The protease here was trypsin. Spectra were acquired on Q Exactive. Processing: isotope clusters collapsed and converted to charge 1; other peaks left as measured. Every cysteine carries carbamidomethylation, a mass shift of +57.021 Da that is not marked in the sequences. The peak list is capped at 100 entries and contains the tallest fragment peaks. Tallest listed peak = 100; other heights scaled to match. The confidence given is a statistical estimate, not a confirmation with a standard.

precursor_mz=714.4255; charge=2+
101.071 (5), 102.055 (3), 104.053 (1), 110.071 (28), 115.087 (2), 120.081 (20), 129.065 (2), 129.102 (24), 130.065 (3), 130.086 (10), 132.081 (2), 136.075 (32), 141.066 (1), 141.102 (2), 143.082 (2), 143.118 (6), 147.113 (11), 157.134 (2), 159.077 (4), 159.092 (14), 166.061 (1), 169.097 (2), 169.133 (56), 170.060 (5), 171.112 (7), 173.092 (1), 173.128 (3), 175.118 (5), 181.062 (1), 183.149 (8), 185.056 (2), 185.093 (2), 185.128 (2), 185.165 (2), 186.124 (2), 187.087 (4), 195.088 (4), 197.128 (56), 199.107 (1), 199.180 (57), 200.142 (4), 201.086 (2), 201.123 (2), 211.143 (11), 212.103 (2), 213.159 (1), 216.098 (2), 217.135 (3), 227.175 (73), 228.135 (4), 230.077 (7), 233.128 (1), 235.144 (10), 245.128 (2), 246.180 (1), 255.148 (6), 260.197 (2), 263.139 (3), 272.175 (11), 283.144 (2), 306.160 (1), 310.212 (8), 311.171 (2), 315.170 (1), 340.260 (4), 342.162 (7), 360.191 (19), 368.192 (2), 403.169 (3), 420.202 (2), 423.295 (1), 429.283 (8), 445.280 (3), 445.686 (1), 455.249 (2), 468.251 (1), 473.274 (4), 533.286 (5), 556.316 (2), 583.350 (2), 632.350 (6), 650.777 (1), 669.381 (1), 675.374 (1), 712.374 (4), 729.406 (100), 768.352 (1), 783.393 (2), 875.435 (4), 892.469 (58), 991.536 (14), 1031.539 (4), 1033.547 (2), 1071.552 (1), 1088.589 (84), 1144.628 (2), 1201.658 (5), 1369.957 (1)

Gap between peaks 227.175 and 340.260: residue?
Difference 113.085, in line with leucine or isoleucine (L/I) (residue mass 113.084).

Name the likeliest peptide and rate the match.
#1 ILLPVYPVLNMR: 0.99

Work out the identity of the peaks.
175.118: y1 | 306.160: y2 | 420.202: y3 | 533.286: y4 | 632.350: y5 | 729.406: y6 | 892.469: y7 | 991.536: y8 | 1088.589: y9 | 227.175: b2 | 340.260: b3 | 403.169: y3-17 | 712.374: y6-17 | 875.435: y7-17 | 1071.552: y9-17 | 199.180: a2 | 169.133: int. PV-28 | 183.149: int. LP-28 | 185.165: int. VL-28 | 197.128: int. PV | 211.143: int. LP | 213.159: int. VL | 228.135: int. LN | 235.144: int. VY-28 | 263.139: int. VY | 310.212: int. LPV | 360.191: int. PVY | 423.295: int. LLPV | 473.274: int. LPVY | 104.053: imm(M) | 136.075: imm(Y)

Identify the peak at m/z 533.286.
The peak at m/z 533.286 comes from y4, that is, the last 4 residues (LNMR), charge 1+.